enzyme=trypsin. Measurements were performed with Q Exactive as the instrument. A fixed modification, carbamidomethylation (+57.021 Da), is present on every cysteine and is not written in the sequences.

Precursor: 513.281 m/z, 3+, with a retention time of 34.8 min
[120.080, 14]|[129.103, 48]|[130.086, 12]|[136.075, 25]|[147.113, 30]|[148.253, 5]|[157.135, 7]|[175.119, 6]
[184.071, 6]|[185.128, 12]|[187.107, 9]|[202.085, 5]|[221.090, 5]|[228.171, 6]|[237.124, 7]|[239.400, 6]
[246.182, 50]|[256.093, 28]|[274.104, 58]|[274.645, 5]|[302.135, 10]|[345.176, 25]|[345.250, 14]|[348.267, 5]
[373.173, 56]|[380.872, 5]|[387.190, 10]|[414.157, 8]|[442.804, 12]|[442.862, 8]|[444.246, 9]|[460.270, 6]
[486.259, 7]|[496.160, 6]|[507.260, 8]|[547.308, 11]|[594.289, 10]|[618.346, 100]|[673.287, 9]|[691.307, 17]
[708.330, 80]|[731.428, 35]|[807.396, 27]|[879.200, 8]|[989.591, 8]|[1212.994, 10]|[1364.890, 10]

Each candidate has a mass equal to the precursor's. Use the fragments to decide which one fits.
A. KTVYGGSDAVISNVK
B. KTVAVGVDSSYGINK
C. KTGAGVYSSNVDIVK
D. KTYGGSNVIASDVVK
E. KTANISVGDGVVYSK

Option D. How many b and y ions match? 2 for A, 1 for B, 2 for C, 11 for D and 1 for E.

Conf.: 99%
Peak assignments: y1-H2O 129.103, y1-NH3 130.086, imm(Y) 136.075, y1 147.113, IA-CO internal 157.135, IA internal 185.128, YG internal 221.090, y2-H2O 228.171, y2 246.182, ASD-H2O internal 256.093, ASD internal 274.104, SDV internal 302.135, y3 345.250, ASDV internal 373.173, IASD internal 387.190, y4 460.270, b5 507.260, y5 547.308, b6 594.289, y6 618.346, b7-NH3 691.307, b7 708.330, y7 731.428, b8 807.396